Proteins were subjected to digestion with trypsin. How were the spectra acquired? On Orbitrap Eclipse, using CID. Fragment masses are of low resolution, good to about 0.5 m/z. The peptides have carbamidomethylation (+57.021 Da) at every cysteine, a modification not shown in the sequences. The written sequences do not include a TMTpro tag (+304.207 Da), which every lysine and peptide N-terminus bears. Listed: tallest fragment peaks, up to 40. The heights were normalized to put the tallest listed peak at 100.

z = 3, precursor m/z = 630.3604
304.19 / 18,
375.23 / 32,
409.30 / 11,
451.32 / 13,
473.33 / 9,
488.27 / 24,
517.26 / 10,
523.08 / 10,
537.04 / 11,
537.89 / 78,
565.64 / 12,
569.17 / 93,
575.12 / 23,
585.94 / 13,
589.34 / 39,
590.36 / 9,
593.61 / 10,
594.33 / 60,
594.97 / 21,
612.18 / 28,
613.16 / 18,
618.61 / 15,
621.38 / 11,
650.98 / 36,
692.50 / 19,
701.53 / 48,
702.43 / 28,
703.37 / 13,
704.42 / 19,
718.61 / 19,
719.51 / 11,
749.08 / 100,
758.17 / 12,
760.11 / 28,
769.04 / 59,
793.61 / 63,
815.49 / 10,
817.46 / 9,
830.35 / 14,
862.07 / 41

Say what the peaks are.
304.19 (y2 +ER); 375.23 (y3 +A); 488.27 (y4 +I); 589.34 (y5 +T); 702.43 (y6 +L); 815.49 (y7 +L); 537.04 (y9(2+) +QE); 593.61 (y10(2+) +L); 704.42 (b4); 817.46 (b5 +L); 537.89 (b7(2+) +QE); 594.33 (b8(2+) +L); 650.98 (b9(2+) +L); 701.53 (b10(2+) +T); 758.17 (b11(2+) +I); 793.61 (b12(2+) +A); 692.50 (b10-H2O(2+)); 590.36 (y5 isotope); 703.37 (y6 isotope)

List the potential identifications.
AQAELQELLTIAER
Posterior probability: 99%

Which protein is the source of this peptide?
Lysine-specific demethylase 5C (KDM5C, P41229), residues 969 to 982.

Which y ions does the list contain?
y2, y3, y4, y5, y6, y7, y9 and y10.

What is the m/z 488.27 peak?
Ion y4 is the peak at m/z 488.27: the last 4 residues (IAER), charge 1+.